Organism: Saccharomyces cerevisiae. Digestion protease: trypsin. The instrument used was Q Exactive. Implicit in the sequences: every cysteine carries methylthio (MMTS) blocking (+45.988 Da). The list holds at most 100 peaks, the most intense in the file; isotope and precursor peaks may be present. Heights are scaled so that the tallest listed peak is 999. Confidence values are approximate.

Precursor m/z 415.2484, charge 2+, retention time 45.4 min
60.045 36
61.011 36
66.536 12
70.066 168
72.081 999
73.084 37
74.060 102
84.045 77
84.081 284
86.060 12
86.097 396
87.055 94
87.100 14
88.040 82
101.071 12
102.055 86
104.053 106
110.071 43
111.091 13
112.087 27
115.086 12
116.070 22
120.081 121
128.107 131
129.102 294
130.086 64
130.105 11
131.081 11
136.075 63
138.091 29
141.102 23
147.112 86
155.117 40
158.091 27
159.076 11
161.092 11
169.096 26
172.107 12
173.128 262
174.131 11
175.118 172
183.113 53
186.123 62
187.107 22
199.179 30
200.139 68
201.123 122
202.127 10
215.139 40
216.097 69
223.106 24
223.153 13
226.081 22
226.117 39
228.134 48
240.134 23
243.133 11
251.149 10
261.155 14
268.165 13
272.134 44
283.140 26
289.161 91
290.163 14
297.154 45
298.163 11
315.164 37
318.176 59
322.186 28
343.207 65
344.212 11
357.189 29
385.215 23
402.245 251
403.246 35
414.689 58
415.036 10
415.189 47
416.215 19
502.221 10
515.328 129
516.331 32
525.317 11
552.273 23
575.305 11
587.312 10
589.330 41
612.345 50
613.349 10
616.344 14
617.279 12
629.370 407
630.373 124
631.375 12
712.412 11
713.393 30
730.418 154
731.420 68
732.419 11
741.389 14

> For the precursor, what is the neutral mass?
The value is 828.482 Da, the product of (m/z − 1.00728) and 2.

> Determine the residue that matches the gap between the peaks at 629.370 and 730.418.
The gap comes to 101.048. The residue that fits is threonine (T), residue mass 101.048.

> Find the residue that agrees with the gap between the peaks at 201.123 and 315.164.
The distance between the peaks is 114.041, which fits the residue mass of asparagine (N), 114.043.

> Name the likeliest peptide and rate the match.
VTNIINR (confidence 99%)

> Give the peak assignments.
175.118: y1; 289.161: y2; 402.245: y3; 515.328: y4; 629.370: y5; 730.418: y6; 201.123: b2; 315.164: b3; 158.091: y1-NH3; 272.134: y2-NH3; 385.215: y3-NH3; 612.345: y5-NH3; 712.412: y6-H2O; 713.393: y6-NH3; 183.113: b2-H2O; 297.154: b3-H2O; 173.128: a2; 200.139: internal-NI-CO; 216.097: internal-TN; 228.134: internal-NI; 72.081: V immonium; 74.060: T immonium; 86.097: L/I immonium; 87.055: N immonium; 112.087: R-NH3 immonium; 73.084: V immonium 13C; 87.100: L/I immonium 13C; 174.131: a2 13C; 202.127: b2 13C; 290.163: y2 13C; 403.246: y3 13C; 516.331: y4 13C; 613.349: y5-NH3 13C; 630.373: y5 13C; 631.375: y5 13C2; 731.420: y6 13C; 732.419: y6 13C2

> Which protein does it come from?
Transposon Ty1-OL Gag polyprotein (TY1A-OL, Q92392), residues 290 to 296 (other genes whose proteins hold it: 1).

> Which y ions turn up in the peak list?
y1, y2, y3, y4, y5 and y6.